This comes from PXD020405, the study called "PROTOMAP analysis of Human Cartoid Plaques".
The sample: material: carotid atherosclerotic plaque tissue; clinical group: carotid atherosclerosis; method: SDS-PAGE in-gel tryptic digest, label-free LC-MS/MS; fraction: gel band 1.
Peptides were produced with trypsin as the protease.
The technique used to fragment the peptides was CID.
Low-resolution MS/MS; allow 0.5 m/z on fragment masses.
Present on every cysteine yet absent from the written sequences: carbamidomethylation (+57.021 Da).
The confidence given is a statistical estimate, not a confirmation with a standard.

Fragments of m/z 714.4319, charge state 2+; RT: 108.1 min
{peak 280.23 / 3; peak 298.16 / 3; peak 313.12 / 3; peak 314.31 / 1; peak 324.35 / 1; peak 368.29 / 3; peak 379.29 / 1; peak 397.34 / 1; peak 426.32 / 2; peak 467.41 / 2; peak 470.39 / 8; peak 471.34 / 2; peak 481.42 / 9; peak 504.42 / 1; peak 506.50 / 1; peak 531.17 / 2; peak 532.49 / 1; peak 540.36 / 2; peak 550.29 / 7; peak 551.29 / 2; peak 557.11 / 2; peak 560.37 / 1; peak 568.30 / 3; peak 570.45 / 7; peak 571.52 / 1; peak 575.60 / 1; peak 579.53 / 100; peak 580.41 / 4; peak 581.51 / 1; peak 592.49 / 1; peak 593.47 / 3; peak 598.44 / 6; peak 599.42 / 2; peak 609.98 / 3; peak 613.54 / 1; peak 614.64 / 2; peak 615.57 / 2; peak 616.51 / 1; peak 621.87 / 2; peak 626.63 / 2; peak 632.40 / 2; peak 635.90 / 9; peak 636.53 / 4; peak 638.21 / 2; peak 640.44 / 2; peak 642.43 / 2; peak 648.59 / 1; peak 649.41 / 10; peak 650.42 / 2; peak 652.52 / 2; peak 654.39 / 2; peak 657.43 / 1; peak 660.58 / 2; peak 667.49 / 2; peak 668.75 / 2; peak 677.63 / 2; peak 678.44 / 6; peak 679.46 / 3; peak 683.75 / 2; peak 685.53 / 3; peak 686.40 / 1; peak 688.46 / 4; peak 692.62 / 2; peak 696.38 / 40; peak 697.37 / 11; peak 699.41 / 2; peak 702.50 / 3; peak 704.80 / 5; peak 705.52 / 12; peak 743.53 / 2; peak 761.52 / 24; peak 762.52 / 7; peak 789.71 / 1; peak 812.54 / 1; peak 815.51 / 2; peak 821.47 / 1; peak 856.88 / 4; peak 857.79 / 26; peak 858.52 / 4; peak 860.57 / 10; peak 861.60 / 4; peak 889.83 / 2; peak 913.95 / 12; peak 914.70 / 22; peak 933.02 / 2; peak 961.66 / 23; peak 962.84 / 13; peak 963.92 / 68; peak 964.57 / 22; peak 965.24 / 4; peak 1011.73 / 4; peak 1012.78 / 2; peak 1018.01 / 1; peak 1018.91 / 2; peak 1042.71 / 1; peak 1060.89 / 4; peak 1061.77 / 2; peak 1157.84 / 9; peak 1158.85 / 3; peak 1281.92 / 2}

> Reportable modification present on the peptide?
Yes. To be listed: formylation on the N-terminus.

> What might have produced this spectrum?
[Formyl]-EIPVTVYKPIIK (0.90)

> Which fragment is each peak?
* 470.39 = y4
* 598.44 = y5
* 761.52 = y6
* 860.57 = y7
* 961.66 = y8
* 481.42 = y8(2+)
* 1157.84 = y10
* 579.53 = y10(2+)
* 635.90 = y11(2+)
* 368.29 = b3
* 568.30 = b5
* 550.29 = b5-H2O
* 649.41 = b6-H2O
* 705.52 = parent-H2O(2+)
* 471.34 = y4 iso1
* 551.29 = b5-H2O iso1
* 599.42 = y5 iso1
* 650.42 = b6-H2O iso1
* 762.52 = y6 iso1
* 861.60 = y7 iso1
* 962.84 = y8 iso1
* 1158.85 = y10 iso1